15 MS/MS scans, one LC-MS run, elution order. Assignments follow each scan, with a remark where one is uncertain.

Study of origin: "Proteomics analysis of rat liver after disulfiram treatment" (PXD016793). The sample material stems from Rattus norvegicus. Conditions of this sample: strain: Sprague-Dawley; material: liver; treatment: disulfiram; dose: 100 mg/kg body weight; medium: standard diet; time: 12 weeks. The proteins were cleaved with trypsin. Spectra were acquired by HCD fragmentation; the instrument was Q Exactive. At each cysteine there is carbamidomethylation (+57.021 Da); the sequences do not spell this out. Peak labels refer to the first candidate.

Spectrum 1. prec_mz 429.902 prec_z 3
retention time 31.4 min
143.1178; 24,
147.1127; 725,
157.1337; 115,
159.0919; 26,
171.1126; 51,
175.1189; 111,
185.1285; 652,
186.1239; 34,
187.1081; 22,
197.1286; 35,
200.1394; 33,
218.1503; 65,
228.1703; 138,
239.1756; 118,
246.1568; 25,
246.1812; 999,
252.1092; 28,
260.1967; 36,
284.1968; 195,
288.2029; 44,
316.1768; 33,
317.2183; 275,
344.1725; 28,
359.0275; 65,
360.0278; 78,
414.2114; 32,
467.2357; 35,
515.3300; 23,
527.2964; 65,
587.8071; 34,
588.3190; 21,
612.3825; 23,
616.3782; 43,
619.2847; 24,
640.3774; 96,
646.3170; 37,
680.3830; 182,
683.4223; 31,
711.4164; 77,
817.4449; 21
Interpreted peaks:
y1: 175.1189
y2: 246.1568
y6: 680.3830
y7: 817.4449
y11++: 587.8071
b2: 171.1126
a2: 143.1178
Proposed sequence: LGSVNHPSHLAR (90%)

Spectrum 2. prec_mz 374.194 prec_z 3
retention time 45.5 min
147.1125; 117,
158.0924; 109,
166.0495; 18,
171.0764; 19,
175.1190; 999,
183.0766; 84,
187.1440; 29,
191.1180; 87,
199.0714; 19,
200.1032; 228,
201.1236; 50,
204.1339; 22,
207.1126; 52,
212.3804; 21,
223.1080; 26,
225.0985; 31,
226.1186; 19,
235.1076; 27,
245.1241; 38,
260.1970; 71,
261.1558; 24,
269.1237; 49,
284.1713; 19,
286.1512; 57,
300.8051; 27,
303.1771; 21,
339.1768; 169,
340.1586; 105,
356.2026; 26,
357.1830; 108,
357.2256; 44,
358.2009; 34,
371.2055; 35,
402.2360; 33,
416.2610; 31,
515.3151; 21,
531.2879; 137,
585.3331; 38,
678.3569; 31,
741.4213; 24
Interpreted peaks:
y1: 147.1125
y2: 284.1713
y3: 371.2055
y5: 585.3331
y7: 741.4213
b2-H2O: 199.0714
Proposed sequence: ESYGVTLSHK (90%)

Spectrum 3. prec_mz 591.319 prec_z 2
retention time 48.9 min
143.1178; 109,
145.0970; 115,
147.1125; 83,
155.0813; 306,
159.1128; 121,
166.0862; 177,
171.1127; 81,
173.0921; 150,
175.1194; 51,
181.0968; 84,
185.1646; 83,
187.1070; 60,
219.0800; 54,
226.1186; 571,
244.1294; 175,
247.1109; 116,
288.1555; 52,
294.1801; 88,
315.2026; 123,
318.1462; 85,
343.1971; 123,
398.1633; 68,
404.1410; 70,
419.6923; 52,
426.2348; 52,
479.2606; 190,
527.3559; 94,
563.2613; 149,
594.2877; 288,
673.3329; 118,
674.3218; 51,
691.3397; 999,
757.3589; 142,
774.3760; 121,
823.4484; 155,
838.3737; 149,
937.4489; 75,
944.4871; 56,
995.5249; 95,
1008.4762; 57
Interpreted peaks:
y1: 175.1194
y6: 823.4484
y8: 995.5249
b2: 187.1070
b3: 288.1555
a2: 159.1128
Proposed sequence: SVTAPYKYPR (90%)
Another precursor seems to contribute: ATAVM[Oxidation]PDGQFK, charge 2, m/z 590.79; its peaks: y1 147.1125, b2 173.0921, b3 244.1294, y2 294.1801, b4 343.1971, y4 479.2606, y5 594.2877, y6 691.3397, y7 838.3737, y8 937.4489, y9 1008.4762

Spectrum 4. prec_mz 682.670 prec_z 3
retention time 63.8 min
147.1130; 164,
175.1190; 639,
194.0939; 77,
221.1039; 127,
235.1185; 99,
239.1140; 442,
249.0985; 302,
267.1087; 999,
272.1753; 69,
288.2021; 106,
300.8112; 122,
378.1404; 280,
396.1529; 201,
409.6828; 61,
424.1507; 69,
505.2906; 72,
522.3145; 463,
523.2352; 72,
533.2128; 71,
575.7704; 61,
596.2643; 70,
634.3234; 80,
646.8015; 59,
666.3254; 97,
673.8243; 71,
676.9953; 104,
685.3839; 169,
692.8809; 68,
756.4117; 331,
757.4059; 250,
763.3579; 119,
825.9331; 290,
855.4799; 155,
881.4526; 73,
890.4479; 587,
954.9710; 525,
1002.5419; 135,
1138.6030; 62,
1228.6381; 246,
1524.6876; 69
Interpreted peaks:
y1: 175.1190
y2: 288.2021
y4: 522.3145
y5: 685.3839
y6: 756.4117
y7: 855.4799
y8: 1002.5419
y10: 1228.6381
y11++: 692.8809
y12++: 757.4059
y13++: 825.9331
y14++: 890.4479
y15++: 954.9710
b2: 267.1087
b3: 396.1529
b4: 533.2128
b6++: 409.6828
b9++: 596.2643
b12: 1524.6876
y4-NH3: 505.2906
y14-H2O++: 881.4526
b2-H2O: 249.0985
b3-H2O: 378.1404
a2: 239.1140
prec-NH3+++: 676.9953
int PH: 235.1185
Proposed sequence: HEEHERPEFVAYPHLR (99%)

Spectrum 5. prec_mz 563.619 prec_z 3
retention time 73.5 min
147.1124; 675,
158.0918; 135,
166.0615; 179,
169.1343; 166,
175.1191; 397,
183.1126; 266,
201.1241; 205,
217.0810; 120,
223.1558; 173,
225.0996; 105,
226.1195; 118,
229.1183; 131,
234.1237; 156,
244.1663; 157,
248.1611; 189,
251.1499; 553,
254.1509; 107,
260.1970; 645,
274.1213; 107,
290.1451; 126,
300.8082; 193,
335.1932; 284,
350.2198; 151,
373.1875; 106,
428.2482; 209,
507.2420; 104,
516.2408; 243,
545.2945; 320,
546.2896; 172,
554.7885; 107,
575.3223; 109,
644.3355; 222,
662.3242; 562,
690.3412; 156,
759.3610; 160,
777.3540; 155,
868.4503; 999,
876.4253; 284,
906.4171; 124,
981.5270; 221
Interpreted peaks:
y1: 147.1124
y2: 244.1663
y4: 428.2482
y5: 575.3223
y6: 690.3412
y8: 906.4171
Proposed sequence: ETKPVEVSEDFPSPK (90%)

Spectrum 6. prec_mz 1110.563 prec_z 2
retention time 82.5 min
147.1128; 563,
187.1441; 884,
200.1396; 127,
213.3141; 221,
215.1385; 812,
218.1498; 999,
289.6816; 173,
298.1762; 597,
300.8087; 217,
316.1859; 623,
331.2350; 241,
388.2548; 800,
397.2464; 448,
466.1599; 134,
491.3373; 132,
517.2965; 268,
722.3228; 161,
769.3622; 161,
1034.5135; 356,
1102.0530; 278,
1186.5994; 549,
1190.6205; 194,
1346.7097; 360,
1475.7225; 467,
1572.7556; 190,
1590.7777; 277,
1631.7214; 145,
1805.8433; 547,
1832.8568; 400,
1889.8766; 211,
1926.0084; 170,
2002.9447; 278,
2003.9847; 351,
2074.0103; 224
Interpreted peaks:
y1: 147.1128
y2: 218.1498
y3: 331.2350
y4: 388.2548
y5: 517.2965
y10: 1034.5135
y11: 1190.6205
y13: 1346.7097
y15: 1590.7777
y17: 1805.8433
b2: 215.1385
b3: 316.1859
b11: 1186.5994
b17: 1832.8568
b18: 1889.8766
b19: 2002.9447
b20: 2074.0103
y2-H2O: 200.1396
b3-H2O: 298.1762
b4-H2O: 397.2464
a2: 187.1441
prec-NH3++: 1102.0530
Proposed sequence: TITVSQDEGVRPSTTMEGLAK (99%)

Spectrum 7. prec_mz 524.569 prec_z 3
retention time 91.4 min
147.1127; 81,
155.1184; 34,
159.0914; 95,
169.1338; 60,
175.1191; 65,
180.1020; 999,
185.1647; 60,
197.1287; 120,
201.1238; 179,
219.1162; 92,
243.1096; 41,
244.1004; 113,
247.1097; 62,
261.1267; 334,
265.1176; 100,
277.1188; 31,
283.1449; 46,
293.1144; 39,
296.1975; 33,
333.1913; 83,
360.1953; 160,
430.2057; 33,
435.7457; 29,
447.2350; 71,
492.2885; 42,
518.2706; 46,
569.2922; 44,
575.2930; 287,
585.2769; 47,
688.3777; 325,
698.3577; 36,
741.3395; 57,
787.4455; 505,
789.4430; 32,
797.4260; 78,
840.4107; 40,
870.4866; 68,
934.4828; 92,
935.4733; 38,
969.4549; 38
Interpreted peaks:
y1: 175.1191
y4: 569.2922
y6: 741.3395
y7: 840.4107
y8: 969.4549
b2: 293.1144
a2: 265.1176
immonium W: 159.0914
Proposed sequence: YEYFEVGDHWAR (90%)
Another precursor seems to contribute: IM[Oxidation]VLGANWK, charge 2, m/z 524.29; its peaks: y1 147.1127, b2 261.1267, y2 333.1913, b3 360.1953, y3 447.2350, y4 518.2706, y5 575.2930, y6 688.3777, y7 787.4455, y8 934.4828

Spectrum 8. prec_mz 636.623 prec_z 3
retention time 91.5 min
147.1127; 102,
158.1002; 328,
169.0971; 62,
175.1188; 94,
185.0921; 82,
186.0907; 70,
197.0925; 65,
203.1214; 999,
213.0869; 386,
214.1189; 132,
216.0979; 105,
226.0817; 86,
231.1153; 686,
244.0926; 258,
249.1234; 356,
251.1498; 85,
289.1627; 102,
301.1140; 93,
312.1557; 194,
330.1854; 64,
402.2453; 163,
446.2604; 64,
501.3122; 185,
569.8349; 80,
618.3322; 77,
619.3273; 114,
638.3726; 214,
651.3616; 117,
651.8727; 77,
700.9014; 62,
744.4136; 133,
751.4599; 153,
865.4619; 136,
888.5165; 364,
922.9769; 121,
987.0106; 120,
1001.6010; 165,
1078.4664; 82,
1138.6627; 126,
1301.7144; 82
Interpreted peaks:
y1: 147.1127
y4: 446.2604
y9: 1078.4664
a2: 249.1234
Proposed sequence: EFPDVLECTM[Oxidation]SHAVEK (60%)
Another precursor seems to contribute: MVVNEGADGGQSVYHIHLHVLGGR, charge 4, m/z 637.07; its peaks: y1 175.1188, b2 231.1153, y3 289.1627, b3 330.1854, y4 402.2453, y5 501.3122, y6 638.3726, y7 751.4599, y8 888.5165, y9 1001.6010, y10 1138.6627, y11 1301.7144

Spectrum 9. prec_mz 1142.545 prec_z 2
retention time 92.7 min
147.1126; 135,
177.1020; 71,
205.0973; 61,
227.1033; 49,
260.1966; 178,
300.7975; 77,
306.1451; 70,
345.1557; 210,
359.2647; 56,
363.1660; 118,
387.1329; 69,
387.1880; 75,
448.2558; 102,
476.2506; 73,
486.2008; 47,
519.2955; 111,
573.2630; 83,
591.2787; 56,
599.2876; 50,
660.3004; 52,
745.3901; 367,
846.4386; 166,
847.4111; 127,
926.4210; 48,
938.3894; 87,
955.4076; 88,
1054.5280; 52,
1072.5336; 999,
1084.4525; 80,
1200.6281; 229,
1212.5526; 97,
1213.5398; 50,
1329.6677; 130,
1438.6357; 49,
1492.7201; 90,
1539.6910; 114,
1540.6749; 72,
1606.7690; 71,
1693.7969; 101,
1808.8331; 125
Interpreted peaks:
y1: 147.1126
y2: 260.1966
y3: 359.2647
y4: 519.2955
y6: 745.3901
y7: 846.4386
y9: 1072.5336
y10: 1200.6281
y11: 1329.6677
y12: 1492.7201
y13: 1606.7690
y14: 1693.7969
y14++: 847.4111
y15: 1808.8331
b2: 205.0973
b3: 306.1451
b4: 363.1660
b5: 476.2506
b6: 591.2787
b9: 955.4076
b10: 1084.4525
b11: 1212.5526
b13: 1438.6357
b14: 1539.6910
y9-H2O: 1054.5280
b4-H2O: 345.1557
b6-H2O: 573.2630
b7-H2O: 660.3004
b9-NH3: 938.3894
a2: 177.1020
a5: 448.2558
int PE: 227.1033
int PEC: 387.1329
int TGID: 387.1880
int PECV: 486.2008
int PECVL: 599.2876
Proposed sequence: GFTGIDSNYEKPETPECVLK (99%)

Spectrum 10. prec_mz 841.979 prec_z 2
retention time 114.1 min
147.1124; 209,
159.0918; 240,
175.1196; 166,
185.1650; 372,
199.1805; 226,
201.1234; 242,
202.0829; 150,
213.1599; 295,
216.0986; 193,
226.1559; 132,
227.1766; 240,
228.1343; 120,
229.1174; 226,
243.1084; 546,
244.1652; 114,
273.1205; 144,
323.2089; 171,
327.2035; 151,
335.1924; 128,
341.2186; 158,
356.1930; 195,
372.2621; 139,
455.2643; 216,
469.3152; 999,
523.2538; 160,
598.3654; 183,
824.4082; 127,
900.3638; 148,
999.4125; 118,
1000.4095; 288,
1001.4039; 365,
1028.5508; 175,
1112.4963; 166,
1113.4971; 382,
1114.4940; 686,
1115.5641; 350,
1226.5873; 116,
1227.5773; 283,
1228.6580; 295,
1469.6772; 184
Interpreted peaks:
y1: 147.1124
y5: 598.3654
y9: 1028.5508
y11: 1228.6580
b2: 227.1766
y3-H2O: 327.2035
a2: 199.1805
Proposed sequence: LLEVLSGEMLPRPTK (90%)
Another precursor seems to contribute: VINQILTEMDGMSTK, charge 2, m/z 840.42; its peaks: b2 213.1599, y3 335.1924, y5 523.2538, y9 999.4125, y10 1112.4963

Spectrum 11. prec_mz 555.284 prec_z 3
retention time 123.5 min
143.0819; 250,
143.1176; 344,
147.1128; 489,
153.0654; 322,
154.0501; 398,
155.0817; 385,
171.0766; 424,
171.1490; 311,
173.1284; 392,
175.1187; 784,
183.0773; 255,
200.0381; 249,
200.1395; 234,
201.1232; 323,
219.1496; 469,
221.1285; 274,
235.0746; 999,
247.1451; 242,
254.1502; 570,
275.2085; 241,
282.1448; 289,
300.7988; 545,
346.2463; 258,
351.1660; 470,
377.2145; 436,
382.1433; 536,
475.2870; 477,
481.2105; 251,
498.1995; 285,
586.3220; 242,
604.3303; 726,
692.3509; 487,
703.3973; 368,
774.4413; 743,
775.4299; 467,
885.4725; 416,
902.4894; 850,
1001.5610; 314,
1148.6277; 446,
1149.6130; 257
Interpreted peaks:
y1: 147.1128
y2: 275.2085
y3: 346.2463
y4: 475.2870
y5: 604.3303
y6: 703.3973
y7: 774.4413
y8: 902.4894
y9: 1001.5610
y10: 1148.6277
b2: 183.0773
b3: 282.1448
y5-H2O: 586.3220
y8-NH3: 885.4725
b4-H2O: 351.1660
b5-H2O: 498.1995
a2: 155.0817
a3: 254.1502
int AK: 200.1395
int FV-CO: 219.1496
int SM[Oxidation]: 235.0746
int FV: 247.1451
int SM[Oxidation]F: 382.1433
int VSM[Oxidation]F: 481.2105
Proposed sequence: [Gln->pyro-Glu]-QAVSM[Oxidation]FVQAVEEAKK (99%)

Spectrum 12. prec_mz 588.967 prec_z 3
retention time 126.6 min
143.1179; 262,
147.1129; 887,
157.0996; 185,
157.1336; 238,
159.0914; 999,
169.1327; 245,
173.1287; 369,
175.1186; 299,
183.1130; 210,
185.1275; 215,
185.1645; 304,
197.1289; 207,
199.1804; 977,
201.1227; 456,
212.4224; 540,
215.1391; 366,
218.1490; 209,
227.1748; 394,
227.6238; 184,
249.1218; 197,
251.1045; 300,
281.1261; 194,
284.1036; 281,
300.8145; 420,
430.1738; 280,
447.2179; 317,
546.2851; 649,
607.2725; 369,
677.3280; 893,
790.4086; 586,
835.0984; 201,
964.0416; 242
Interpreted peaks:
y1: 147.1129
y2: 218.1490
y4: 447.2179
y5: 546.2851
y6: 677.3280
y7: 790.4086
b2: 185.1275
y2-NH3: 201.1227
a2: 157.1336
Proposed sequence: IAEGFSDAALIMVDNAK (90%)

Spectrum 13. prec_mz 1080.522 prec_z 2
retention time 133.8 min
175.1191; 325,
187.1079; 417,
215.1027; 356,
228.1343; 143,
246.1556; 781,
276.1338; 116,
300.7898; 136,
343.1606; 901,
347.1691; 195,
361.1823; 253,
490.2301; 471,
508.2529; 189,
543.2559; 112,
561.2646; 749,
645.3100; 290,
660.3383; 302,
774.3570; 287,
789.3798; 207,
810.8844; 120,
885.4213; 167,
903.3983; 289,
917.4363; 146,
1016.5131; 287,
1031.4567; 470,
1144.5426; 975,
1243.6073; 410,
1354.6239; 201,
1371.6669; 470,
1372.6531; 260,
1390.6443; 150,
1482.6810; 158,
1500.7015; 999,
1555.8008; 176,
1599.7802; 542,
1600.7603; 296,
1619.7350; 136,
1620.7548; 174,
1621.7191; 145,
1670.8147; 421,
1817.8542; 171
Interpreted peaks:
y1: 175.1191
y2: 246.1556
y3: 361.1823
y4: 508.2529
y5: 645.3100
y6: 774.3570
y7: 903.3983
y8: 1031.4567
y9: 1144.5426
y10: 1243.6073
y11: 1371.6669
y12: 1500.7015
y13: 1599.7802
y14: 1670.8147
b2: 215.1027
b3: 343.1606
b4: 490.2301
b5: 561.2646
b6: 660.3383
b7: 789.3798
b8: 917.4363
b9: 1016.5131
y11-NH3: 1354.6239
y12-H2O: 1482.6810
b5-H2O: 543.2559
a2: 187.1079
int VQ: 228.1343
int QF: 276.1338
int QFA: 347.1691
Proposed sequence: DVQFAVEQVLQEEHFDAR (99%)

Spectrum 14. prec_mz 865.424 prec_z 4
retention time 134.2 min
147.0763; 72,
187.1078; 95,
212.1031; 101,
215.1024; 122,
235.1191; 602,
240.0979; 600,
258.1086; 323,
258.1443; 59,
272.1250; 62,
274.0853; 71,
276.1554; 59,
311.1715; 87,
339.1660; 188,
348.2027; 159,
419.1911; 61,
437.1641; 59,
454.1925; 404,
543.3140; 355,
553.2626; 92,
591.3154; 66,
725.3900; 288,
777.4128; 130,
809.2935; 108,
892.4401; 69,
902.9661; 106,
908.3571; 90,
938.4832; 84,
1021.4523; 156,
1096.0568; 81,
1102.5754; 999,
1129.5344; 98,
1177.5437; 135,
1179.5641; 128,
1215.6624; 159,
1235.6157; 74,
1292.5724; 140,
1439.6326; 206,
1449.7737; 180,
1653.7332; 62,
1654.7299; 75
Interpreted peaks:
y2: 276.1554
y5: 543.3140
y7: 777.4128
y8: 892.4401
y10: 1102.5754
y11: 1215.6624
y13: 1449.7737
y13++: 725.3900
y20++: 1129.5344
y22++: 1235.6157
b2: 258.1086
y2-H2O: 258.1443
b2-H2O: 240.0979
b3-H2O: 339.1660
b4-H2O: 454.1925
b5-H2O: 553.2626
int VD-CO: 187.1078
int VD: 215.1024
int PH: 235.1191
int DGV: 272.1250
int PHL: 348.2027
int VFDG: 419.1911
Proposed sequence: EQVDVFDGVLVCTGHHTDPHLPLDSFPGIEK (90%)

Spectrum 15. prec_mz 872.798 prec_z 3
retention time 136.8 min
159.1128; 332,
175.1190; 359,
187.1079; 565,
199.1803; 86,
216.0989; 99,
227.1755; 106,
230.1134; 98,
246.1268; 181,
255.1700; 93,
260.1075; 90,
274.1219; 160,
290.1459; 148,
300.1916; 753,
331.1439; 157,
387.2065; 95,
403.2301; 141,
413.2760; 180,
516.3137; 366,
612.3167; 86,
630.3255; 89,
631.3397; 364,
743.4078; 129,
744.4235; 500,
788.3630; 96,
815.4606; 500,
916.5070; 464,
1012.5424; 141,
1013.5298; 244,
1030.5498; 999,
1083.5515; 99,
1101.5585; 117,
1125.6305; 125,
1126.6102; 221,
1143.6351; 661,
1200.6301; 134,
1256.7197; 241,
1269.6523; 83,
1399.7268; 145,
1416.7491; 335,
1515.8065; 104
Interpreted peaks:
y1: 175.1190
y2: 290.1459
y3: 403.2301
y4: 516.3137
y5: 631.3397
y6: 744.4235
y7: 815.4606
y8: 916.5070
y9: 1030.5498
y10: 1143.6351
y11: 1256.7197
y12: 1416.7491
y13: 1515.8065
b2: 187.1079
b3: 300.1916
b4: 413.2760
b6: 630.3255
b7: 743.4078
b10: 1101.5585
b11: 1200.6301
y9-H2O: 1012.5424
y9-NH3: 1013.5298
y10-H2O: 1125.6305
y10-NH3: 1126.6102
y12-NH3: 1399.7268
b6-H2O: 612.3167
b10-H2O: 1083.5515
a2: 159.1128
int LL-CO: 199.1803
int NT: 216.0989
int LL: 227.1755
int TQ: 230.1134
int LC-CO: 246.1268
int VC: 260.1075
int LC: 274.1219
int LCG: 331.1439
int LLC: 387.2065
Proposed sequence: SVLLCGIETQVCILNTALDLLDR (99%)